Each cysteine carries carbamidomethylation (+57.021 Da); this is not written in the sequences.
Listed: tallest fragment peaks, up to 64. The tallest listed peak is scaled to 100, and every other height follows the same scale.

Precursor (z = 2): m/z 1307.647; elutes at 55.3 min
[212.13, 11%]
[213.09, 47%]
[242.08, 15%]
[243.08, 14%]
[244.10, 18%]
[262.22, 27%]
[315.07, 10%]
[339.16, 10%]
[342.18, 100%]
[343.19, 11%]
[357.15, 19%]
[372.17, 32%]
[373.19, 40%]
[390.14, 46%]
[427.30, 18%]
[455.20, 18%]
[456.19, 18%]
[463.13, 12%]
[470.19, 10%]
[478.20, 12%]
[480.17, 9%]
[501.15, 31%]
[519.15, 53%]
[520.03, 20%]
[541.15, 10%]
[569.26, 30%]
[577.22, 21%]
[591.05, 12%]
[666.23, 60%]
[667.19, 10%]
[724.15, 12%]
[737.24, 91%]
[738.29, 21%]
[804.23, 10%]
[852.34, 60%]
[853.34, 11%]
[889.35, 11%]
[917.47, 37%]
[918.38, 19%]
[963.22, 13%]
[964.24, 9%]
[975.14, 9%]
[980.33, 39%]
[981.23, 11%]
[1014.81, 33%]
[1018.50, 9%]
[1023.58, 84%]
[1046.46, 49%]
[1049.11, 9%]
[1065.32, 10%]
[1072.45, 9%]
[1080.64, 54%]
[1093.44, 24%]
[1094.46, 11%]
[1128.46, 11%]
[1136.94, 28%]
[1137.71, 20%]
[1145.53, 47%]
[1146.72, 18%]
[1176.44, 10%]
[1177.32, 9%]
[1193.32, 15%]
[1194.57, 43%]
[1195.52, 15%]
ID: VLEINPNHEVFQTLQDAFEQDK
Match probability: 0.99
Monoisotopic mass: 2613.2711 Da
Intensity explained: 76%
Cleavages seen: 16 of 21
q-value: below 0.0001
Protein: Chaperone protein HtpG (htpG, P46208)
Peak labels:
y_2	262.22
y_3	390.14
y_4	519.15
y_5	666.23
y_6	737.24
y_7	852.34
y_8	980.33
y_9	1093.44
y_10	1194.57
y_17^2	1023.58
y_18^2	1080.64
y_19^2	1136.94
b_2	213.09
b_3	342.18
b_4	455.20
b_5	569.26
b_8	917.47
b_9	1046.46
b_10	1145.53
y_2-H2O	244.10
y_3-H2O	372.17
y_4-H2O	501.15
b_10-NH3	1128.46
a_4	427.30
a_8	889.35
a_9	1018.50
y_16^2 or b_17^2	975.14
y_4 isotope	520.03
y_5 isotope	667.19
y_6 isotope	738.29
y_7 isotope	853.34
b_8 isotope	918.38
y_8 isotope	981.23
y_9 isotope	1094.46
b_10 isotope	1146.72
y_10 isotope	1195.52

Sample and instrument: Species of origin: Bacillus subtilis subsp. subtilis NCIB 3610 = ATCC 6051 = DSM 10. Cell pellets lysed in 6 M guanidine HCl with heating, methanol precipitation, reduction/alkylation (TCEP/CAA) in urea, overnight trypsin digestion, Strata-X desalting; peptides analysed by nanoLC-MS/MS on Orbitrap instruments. Conditions of this sample: strain: NCIB 3610; material: pellicle biofilm cells; time: 28 h. The proteins were cleaved with trypsin. Fragmentation = HCD. MS2 resolution: low (0.5 m/z tolerance).